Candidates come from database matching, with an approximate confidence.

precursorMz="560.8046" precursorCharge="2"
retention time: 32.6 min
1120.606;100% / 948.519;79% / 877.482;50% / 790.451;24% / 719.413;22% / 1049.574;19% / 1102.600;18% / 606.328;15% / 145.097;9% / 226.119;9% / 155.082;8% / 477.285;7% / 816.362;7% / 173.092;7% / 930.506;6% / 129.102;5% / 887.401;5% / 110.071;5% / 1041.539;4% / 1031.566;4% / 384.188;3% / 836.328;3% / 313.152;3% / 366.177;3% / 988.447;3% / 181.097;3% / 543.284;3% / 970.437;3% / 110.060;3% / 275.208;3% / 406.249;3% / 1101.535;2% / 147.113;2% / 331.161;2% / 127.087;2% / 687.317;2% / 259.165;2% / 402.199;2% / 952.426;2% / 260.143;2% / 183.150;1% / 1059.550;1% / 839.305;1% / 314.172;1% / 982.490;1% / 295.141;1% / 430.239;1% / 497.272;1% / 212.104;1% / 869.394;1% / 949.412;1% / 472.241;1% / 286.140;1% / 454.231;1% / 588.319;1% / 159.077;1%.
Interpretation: ATASAIEAMKK - 99%
Formula: C47H85N13O16S | Calculated mass: 1119.5958 Da | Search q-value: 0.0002 | Taxon: Homo sapiens
Ions assigned:
1120.606;100% <precursor> / 948.519;79% <y9> / 877.482;50% <y8> / 790.451;24% <y7> / 719.413;22% <y6> / 1049.574;19% <y10> / 1102.600;18% <unknown> / 606.328;15% <y5> / 145.097;9% <a2> / 226.119;9% <b3-18> / 155.082;8% <b2-18> / 477.285;7% <y4> / 816.362;7% <unknown> / 173.092;7% <b2> / 930.506;6% <y9-18> / 129.102;5% <y1-18> / 887.401;5% <unknown> / 110.071;5% <unknown> / 1041.539;4% <unknown> / 1031.566;4% <unknown> / 384.188;3% <b5-18> / 836.328;3% <unknown> / 313.152;3% <b4-18> / 366.177;3% <unknown> / 988.447;3% <unknown> / 181.097;3% <unknown> / 543.284;3% <unknown> / 970.437;3% <unknown> / 110.060;3% <unknown> / 275.208;3% <y2> / 406.249;3% <y3> / 1101.535;2% <unknown> / 147.113;2% <y1> / 331.161;2% <b4> / 127.087;2% <unknown> / 687.317;2% <unknown> / 259.165;2% <unknown> / 402.199;2% <b5> / 952.426;2% <unknown> / 260.143;2% <internal MK> / 183.150;1% <unknown> / 1059.550;1% <unknown> / 839.305;1% <unknown> / 314.172;1% <internal AIE> / 982.490;1% <unknown> / 295.141;1% <unknown> / 430.239;1% <y8-18^2+> / 497.272;1% <b6-18> / 212.104;1% <unknown> / 869.394;1% <unknown> / 949.412;1% <unknown> / 472.241;1% <unknown> / 286.140;1% <unknown> / 454.231;1% <unknown> / 588.319;1% <y5-18> / 159.077;1% <internal AS>.

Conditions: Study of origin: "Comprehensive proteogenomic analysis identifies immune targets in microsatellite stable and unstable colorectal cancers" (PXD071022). Species sampled: Homo sapiens. Recorded for this sample: material: primary tumor tissue (colon); clinical group: gastrointestinal stromal tumor; extract: HLA class I peptides (W6/32 immunoprecipitation). The workflow contained no protease digestion step. The spectra were recorded on Orbitrap Ascend.